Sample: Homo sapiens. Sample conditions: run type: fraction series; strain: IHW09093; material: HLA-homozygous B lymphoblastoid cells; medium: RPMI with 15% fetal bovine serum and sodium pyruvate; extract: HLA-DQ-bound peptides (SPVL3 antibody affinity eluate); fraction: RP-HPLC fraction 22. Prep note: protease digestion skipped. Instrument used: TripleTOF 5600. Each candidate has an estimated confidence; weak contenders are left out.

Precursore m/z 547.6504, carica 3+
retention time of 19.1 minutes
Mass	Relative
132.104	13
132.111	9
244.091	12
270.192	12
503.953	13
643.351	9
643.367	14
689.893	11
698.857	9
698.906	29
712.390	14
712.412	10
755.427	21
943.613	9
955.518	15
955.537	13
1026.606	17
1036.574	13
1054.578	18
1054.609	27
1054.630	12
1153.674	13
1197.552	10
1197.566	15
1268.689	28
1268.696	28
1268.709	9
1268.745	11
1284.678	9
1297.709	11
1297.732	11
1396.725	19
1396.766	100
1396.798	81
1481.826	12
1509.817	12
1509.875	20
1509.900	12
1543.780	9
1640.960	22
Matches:
#1 IRQGKEATAVVDQIL - 99%
Molecular formula: C71H125N21O23; Matched intensity: 42%; Bond coverage: 8 of 14; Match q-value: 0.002; Species: Homo sapiens
Annotated peaks: y1 at 132.104, b2 at 270.192, b13-H2O 2+ at 689.893, b6 at 712.412, b14 2+ at 755.427, b9 at 955.537, a10 at 1026.606, b10-H2O at 1036.574, b10 at 1054.609, b11 at 1153.674, b12 at 1268.696, b13 at 1396.766, b14 at 1509.817, prec at 1640.960